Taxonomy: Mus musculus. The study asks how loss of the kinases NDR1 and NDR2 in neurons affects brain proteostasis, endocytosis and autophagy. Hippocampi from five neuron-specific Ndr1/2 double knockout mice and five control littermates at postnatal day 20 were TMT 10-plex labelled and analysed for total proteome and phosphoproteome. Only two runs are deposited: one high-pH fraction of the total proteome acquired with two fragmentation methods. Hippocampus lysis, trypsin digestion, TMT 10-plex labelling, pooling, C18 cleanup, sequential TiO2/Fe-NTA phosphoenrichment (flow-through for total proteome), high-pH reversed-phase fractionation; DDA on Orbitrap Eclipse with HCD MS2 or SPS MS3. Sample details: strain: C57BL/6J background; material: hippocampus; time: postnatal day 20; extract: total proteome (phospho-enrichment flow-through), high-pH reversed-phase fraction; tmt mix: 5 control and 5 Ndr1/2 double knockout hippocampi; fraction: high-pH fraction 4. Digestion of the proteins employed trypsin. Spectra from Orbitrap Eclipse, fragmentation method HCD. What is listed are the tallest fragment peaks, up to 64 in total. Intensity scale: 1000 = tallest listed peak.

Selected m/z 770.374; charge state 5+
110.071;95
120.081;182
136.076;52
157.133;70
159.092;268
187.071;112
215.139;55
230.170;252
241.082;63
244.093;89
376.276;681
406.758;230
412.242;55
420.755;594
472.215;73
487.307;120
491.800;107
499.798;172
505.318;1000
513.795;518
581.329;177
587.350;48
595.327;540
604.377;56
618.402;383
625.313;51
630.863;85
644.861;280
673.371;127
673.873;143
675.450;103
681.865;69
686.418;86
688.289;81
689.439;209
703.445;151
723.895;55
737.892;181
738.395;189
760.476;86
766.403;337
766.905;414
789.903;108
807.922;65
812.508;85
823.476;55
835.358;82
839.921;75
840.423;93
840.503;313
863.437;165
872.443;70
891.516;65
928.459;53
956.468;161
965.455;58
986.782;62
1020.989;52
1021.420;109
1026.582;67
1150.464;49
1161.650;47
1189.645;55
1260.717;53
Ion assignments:
110.07 → imm H
120.08 → imm F
136.08 → imm Y
159.09 → imm W
187.07 → int(GE)
230.17 → intact tag
244.09 → int(GEG)
376.28 → y1+
412.24 → b5-NH3++
420.76 → b5++
472.22 → int(ARED)
487.31 → y2-H2O+
505.32 → y2+
513.80 → b6++
587.35 → b3-NH3+
595.33 → b7++
604.38 → b3+
618.40 → y3+
644.86 → b8++
673.37 → b9++
673.87 → b9++ isotope
675.45 → a4+
681.87 → y10++
686.42 → b4-NH3+
689.44 → y4+
703.45 → b4+
737.89 → b10++
738.40 → b10++ isotope
760.48 → y5+
766.40 → b11++
766.91 → b11++ isotope
789.90 → y12++
812.51 → a5+
823.48 → b5-NH3+
839.92 → b12++
840.42 → b12++ isotope
840.50 → b5+
863.44 → y13++
891.52 → y6+
956.47 → y15++
1020.99 → y16++
1026.58 → b6+
1161.65 → a7+
1189.65 → b7+
Proposed sequence: [+229.1629]-RAFVHWYVGEGM[+15.9949]EEGEFSEAREDMAALEK[+229.1629] 0.99
Modified residues: a TMT 6/10/11-plex tag on the N-terminus, oxidation on M12 and a TMT 6/10/11-plex tag on K29; Formula: C164[13C]8H257N41[15N]2O53S2; Theoretical neutral mass: 3846.8387 Da; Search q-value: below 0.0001; Observed mass: 3846.834 Da; Order taken from the database: R1-F3, G15-E16, S18-E19, A20-D23